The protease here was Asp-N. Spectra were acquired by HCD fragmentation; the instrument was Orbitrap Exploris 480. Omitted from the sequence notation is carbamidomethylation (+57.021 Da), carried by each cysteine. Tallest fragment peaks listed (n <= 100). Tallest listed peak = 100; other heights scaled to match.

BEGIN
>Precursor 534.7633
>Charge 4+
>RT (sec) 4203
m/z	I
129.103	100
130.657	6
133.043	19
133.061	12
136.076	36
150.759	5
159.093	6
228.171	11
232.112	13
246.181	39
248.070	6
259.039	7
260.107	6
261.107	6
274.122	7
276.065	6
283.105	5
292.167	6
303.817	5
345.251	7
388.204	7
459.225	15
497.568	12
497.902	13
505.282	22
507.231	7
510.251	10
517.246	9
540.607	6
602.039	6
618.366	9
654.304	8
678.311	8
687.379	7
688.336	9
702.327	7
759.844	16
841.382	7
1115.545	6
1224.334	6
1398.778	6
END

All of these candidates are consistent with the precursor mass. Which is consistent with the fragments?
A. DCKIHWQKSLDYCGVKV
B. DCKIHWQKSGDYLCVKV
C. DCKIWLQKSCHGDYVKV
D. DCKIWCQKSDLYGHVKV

B. The number of matched b and y ions is 6 for A, 10 for B, 5 for C and 5 for D.

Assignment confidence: confident, 99%
Marked peaks: Imm-C(cam) at 133.043, Imm-Y at 136.076, Imm-W at 159.093, y_2-H2O at 228.171, y_2 at 246.181, a_2 at 248.070, b_2 at 276.065, y_3 at 345.251, internal-CVK at 388.204, y_4 at 505.282, b_4 at 517.246, y_13³⁺ at 540.607, y_5 at 618.366, b_5 at 654.304, b_11²⁺ at 678.311, b_12²⁺ at 759.844